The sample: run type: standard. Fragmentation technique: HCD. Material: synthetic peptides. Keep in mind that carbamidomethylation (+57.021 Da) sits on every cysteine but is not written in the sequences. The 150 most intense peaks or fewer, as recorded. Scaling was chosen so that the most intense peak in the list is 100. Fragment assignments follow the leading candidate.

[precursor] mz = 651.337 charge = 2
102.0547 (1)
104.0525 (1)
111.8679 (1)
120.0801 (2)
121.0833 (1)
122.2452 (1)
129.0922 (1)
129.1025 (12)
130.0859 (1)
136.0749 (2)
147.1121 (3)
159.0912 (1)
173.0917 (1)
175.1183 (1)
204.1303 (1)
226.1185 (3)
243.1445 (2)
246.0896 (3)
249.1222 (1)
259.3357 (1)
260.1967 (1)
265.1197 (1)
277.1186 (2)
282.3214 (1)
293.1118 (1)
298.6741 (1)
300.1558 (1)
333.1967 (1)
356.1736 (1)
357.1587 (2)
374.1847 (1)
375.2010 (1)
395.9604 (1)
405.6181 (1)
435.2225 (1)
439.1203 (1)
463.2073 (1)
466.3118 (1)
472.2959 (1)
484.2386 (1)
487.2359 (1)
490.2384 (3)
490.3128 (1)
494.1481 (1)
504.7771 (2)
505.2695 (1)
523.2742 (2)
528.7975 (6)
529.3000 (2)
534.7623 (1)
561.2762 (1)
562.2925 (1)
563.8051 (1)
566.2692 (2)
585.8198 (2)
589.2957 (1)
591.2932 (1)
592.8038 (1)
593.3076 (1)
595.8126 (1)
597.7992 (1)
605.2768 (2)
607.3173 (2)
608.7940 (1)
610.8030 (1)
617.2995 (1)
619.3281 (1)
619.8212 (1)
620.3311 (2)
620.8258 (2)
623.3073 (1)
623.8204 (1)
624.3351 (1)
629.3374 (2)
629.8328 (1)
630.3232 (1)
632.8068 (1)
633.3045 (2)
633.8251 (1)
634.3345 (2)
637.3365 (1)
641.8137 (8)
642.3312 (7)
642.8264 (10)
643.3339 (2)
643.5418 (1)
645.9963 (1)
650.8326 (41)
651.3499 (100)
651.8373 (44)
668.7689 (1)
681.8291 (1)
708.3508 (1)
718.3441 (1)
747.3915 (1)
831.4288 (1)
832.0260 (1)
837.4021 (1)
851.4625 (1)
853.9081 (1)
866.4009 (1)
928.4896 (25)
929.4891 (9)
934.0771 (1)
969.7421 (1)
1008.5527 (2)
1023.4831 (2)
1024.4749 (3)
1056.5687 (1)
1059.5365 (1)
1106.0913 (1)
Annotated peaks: y7+ = 928.4896, prec-NH3++ = 642.8264, y7+ isotope = 929.4891, prec-H2O++ = 642.3312, y8++ = 528.7975, y3+ = 490.2384, b2+ = 246.0896, prec-NH3++ isotope = 643.3339, y8++ isotope = 529.3000, y4+ = 605.2768, b3-NH3+ = 357.1587, y9++ = 585.8198, W immonium = 159.0912, y1+ = 175.1183, b3+ = 374.1847, M immonium = 104.0525, b3-H2O+ = 356.1736, y5+ = 718.3441, y8+ = 1056.5687, y6+ = 831.4288, E immonium = 102.0547
Assignment: MNKPLLDWER
Conf.: near certain, 99%
Competing matches: none
Modified residues: none; Molecular formula: C58H92N16O16S; Calculated monoisotopic mass: 1300.6598 Da; Matched intensity: 21%; Bonds covered: 8 of 9; Measured neutral mass: 1300.659 Da; Residues the ladder does not order: W8-E9